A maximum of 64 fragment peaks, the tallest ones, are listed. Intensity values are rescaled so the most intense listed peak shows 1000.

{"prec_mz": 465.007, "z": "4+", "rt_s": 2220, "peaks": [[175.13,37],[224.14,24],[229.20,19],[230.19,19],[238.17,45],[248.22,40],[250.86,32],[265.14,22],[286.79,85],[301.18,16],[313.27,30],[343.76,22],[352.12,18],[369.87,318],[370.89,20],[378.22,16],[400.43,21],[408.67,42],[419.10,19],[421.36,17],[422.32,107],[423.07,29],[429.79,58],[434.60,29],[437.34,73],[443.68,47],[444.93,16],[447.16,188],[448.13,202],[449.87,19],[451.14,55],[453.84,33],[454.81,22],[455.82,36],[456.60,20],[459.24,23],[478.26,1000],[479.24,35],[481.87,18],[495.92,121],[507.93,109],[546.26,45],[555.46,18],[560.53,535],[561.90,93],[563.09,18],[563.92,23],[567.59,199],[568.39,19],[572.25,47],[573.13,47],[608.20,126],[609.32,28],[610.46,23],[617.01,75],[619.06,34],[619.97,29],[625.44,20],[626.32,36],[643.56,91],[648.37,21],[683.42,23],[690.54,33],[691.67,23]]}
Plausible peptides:
* (tmt)-ARDAAEFELFFRR (99%)
Modified residues: a TMT 6/10/11-plex tag on the N-terminus | Intensity explained: 54% | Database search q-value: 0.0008 | From protein: Nicotinate phosphoribosyltransferase (NAPRT, Q6XQN6) | Organism: Homo sapiens | Measured neutral mass: 1855.999 Da | Order taken from the database: A1-D3, A4-E6, L9-F10, F11-R12
Annotation: 175.13 = y1 | 286.79 = b3++ | 369.87 = y5++ | 422.32 = b6++ | 478.26 = y3 | 479.24 = y3 M+1 | 495.92 = b7++ | 507.93 = y7++ | 560.53 = b8++ | 561.90 = b12+++ | 643.56 = y10++ or b4

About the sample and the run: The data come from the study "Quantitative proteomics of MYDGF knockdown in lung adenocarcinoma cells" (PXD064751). Sampled organism(s): Homo sapiens. The peptides result from digestion with trypsin. Fragmentation by CID; spectra measured on Orbitrap Fusion Lumos. The fragment scans are low resolution (about ±0.5 m/z).